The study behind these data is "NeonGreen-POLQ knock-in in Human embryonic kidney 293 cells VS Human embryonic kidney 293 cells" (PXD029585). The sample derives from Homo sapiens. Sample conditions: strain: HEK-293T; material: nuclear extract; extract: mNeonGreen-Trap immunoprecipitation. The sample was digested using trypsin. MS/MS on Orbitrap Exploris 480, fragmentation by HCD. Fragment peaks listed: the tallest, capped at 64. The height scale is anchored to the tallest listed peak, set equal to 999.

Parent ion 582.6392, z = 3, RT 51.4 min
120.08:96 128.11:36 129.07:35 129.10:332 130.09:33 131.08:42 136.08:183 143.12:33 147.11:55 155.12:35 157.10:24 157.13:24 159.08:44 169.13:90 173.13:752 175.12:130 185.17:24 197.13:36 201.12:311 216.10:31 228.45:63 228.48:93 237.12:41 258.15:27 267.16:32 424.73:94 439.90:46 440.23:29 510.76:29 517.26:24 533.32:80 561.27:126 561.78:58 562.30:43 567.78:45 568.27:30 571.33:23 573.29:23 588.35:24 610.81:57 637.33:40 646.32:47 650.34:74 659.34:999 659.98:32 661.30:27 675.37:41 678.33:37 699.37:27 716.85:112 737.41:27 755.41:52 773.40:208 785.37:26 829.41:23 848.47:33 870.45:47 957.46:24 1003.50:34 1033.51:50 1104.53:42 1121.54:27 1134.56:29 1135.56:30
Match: TVLDPVTGDLSDTRTR
Est. probability: 99%
Elemental formula: C72H124N22O28
Monoisotopic mass: 1744.8955 Da
Precursor mass error: +0.1 ppm
Share of listed intensity explained: 59%
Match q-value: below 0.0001
Protein's organism: Homo sapiens
Order taken from the database: T1-V2, V6-T7, G8-D9, L10-D12, T13-T15
Fragment assignments:
131.08,internal TG-CO
159.08,internal TG
169.13,internal PV-CO
173.13,a2
175.12,y1
197.13,internal PV
201.12,b2
267.16,y4++
424.73,y7++
510.76,y9++
533.32,y4
610.81,y11++
650.34,y12-H2O++
659.34,y12++
716.85,y13++
773.40,y14++
848.47,y7
1003.50,y9-NH3
1104.53,y10-NH3